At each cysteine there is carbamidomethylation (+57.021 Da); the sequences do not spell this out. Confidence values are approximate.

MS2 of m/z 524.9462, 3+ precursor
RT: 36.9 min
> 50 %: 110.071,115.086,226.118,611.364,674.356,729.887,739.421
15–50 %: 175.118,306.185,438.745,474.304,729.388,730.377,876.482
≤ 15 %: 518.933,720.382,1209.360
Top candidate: PQTEQIHQHSVLR (confidence 0.99)
Modifications: none
Chemical formula: C67H109N23O21
Calculated monoisotopic mass: 1571.8168 Da
Share of listed intensity explained: 72%
Bond coverage: 6 of 12
From protein: Putative NAD(P)H nitroreductase YfhC (yfhC, O31571)
Location: 2-14
Taxon: Bacillus subtilis
Measured neutral mass: 1571.817 Da
Order taken from the database: P1-Q2, T3-I6, S10-L12
What each peak is:
m/z 110.071: immonium H
m/z 175.118: y1
m/z 226.118: b2
m/z 306.185: y5(2+)
m/z 438.745: y7(2+)
m/z 474.304: y4
m/z 611.364: y5
m/z 674.356: y11(2+)
m/z 729.388: y12-H2O(2+)
m/z 739.421: y6
m/z 876.482: y7

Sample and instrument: The study covers Escherichia coli and Bacillus subtilis subsp. subtilis 6051-HGW. Experimental condition: strain: ATCC 6051; material: cells; medium: Bacillus minimal medium with glucose; treatment: glucose-2-13C labeling; dose: 0% 13C2 glucose (natural abundance). The peptides come from proteins digested with trypsin. Which instrument and fragmentation? Q Exactive Plus and HCD.